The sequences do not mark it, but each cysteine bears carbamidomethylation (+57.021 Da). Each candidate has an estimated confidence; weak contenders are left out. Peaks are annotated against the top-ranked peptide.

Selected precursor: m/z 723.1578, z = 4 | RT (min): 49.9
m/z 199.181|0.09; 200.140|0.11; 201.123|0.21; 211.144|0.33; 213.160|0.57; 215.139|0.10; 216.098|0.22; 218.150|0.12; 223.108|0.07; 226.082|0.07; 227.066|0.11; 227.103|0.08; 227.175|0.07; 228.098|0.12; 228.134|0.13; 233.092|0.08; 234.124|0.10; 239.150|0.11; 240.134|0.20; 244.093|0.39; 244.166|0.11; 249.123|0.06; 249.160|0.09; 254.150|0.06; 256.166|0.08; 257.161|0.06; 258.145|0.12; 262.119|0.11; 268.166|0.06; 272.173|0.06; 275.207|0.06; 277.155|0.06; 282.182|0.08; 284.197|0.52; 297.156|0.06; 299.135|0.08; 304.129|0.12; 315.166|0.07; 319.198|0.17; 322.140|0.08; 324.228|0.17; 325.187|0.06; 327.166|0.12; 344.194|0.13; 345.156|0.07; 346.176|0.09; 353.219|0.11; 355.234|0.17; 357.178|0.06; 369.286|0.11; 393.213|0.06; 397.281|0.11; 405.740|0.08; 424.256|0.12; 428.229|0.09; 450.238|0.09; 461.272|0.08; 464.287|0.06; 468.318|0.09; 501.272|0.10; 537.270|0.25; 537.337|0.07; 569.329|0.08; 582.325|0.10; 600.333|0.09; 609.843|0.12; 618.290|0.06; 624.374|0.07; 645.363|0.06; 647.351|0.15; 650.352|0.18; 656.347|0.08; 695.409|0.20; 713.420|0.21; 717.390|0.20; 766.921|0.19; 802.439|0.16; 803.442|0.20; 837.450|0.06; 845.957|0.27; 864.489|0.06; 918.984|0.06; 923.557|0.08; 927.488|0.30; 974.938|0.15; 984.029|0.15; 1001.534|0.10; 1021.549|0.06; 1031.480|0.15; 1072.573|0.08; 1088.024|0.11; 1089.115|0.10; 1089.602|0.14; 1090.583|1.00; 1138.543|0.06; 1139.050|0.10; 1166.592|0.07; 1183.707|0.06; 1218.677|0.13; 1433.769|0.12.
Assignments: int(II-28) (199.181) | y2-18 (200.140) | y2-17 (201.123) | int(PI) (211.144) | b2 (213.160) | int(TI) (215.139) | int(SQ) (216.098) | y2 (218.150) | int(PE) (227.103) | int(II) (227.175) | int(SAV-18) (240.134) | int(IY-28) (249.160) | int(AIA) (256.166) | int(QK) (257.161) | int(SAV) (258.145) | int(IY) (277.155) | int(API) (282.182) | b3 (284.197) | int(VSQ-18) (297.156) | int(YSA-18) (304.129) | int(VSQ) (315.166) | y3 (319.198) | int(YSA) (322.140) | int(PII) (324.228) | int(SQK) (344.194) | int(VAIA) (355.234) | a4 (369.286) | b4 (397.281) | y4 (450.238) | b5 (468.318) | y5 (537.270) | b6-18 (537.337) | y11(2+) (609.843) | b7-18 (624.374) | int(PIIYSA) (645.363) | y6 (650.352) | b8-18 (695.409) | b8 (713.420) | y13(2+) (717.390) | y14(2+) (766.921) | y15(2+) (802.439) | y16-17(2+) (837.450) | y16(2+) (845.957) | y8 (864.489) | b10 (923.557) | y17(2+) (927.488) | y18(2+) (984.029) | y10-18 (1072.573) | y10 (1090.583) | y11 (1218.677) | y13 (1433.769)
Putative peptide: IVAIASSAPIIYSAVSQKPETIISMTAK (prob. 0.99)
Share of listed intensity explained: 64%
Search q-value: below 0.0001
From protein: Iron ion ABC transporter, periplasmic component (VSAL_p320_27, B6ET68)
Protein positions: 42-69
Observed mass: 2888.602 Da

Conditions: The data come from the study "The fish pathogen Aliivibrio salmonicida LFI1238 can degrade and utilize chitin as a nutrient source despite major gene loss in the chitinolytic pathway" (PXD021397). This sample is of Aliivibrio salmonicida LFI1238 origin. The sample: strain: LFI1238; medium: minimal medium with 1% beta-chitin as sole carbon source; time: mid-exponential phase. Proteins were subjected to digestion with trypsin. For these measurements the instrument was Q Exactive and fragmentation was done by HCD.